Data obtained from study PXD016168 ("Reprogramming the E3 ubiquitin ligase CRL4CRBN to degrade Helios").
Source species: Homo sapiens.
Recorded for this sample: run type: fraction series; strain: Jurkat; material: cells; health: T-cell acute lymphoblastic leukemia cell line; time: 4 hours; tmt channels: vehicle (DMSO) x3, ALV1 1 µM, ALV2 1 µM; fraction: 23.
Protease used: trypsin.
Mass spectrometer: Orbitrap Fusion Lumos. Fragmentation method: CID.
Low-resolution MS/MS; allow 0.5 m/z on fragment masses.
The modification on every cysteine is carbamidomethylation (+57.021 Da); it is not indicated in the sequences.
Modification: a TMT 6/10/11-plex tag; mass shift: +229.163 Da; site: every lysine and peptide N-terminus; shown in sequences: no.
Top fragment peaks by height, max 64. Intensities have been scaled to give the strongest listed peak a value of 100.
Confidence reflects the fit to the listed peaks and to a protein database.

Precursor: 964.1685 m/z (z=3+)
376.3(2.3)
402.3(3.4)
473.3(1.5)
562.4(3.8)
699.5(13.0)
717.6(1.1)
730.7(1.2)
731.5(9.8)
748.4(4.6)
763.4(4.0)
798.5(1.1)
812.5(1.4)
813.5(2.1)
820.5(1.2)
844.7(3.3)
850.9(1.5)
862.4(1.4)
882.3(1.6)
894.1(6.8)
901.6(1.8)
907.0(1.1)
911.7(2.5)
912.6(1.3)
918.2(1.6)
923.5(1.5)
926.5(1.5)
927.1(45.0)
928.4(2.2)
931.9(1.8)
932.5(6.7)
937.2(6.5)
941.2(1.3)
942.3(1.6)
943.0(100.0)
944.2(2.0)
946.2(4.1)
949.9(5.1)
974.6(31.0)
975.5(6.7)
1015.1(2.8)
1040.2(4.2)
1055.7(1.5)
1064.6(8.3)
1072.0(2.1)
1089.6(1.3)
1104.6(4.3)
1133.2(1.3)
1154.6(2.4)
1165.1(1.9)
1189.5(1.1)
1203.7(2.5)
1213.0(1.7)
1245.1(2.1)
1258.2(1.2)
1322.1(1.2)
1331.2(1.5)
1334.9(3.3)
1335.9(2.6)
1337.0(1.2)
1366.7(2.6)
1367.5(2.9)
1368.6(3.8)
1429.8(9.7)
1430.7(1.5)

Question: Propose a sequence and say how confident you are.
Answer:
#1 GDVM[Oxidation]DVIEKPENDPEWWK 99%

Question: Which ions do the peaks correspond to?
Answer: y1 +K (376.3); y2 +W (562.4); y3 +W (748.4); y5 +PE (974.6); y7 +ND (1203.7); y9 +PE (1429.8); y10^2 +K (894.1); y12^2 +IE (1015.1); y13^2 +V (1064.6); y16^2 +VM[Oxidation]D (1245.1); b2 +GD (402.3); b5 +VM[Oxidation]D (763.4); b8 +VIE (1104.6); b9^2 +K (731.5); b11^2 +PE (844.7); b15^2 (1072.0); y9 isotope (1430.7)

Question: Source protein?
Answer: SH2/SH3 adapter protein NCK1 (NCK1, P16333), residues 214 to 231.

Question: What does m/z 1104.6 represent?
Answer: Peak m/z 1104.6 -> b8: the first 8 residues (GDVMDVIE), charge 1+.

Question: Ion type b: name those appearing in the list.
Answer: b2, b5, b8, b9, b11 and b15.